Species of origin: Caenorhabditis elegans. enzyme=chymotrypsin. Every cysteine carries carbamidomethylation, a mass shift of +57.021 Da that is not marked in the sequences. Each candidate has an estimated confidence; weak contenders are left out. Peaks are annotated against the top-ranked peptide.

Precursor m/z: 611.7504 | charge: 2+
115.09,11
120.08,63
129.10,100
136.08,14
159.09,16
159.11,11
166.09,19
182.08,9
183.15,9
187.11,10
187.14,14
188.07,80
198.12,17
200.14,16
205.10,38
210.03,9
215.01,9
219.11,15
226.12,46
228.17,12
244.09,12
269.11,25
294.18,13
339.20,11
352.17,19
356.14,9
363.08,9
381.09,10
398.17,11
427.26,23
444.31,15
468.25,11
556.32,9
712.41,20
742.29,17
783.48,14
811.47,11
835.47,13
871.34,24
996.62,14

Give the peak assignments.
y1 +W at 205.10 | y2 +F at 352.17 | b2 +MH at 269.11 | b3 +S at 356.14 | b7 at 742.29 | b8 +E at 871.34 | immonium F at 120.08 | immonium W at 159.09

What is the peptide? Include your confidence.
MHSASNNEFW
Match confidence: 99%

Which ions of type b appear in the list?
b2, b3, b7 and b8.

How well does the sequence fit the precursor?
Computed m/z 611.7509, giving -0.9 ppm error.

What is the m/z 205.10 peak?
The identity of the m/z 205.10 peak is y1: the last residue (W), charge 1+.

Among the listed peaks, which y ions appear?
y1 and y2.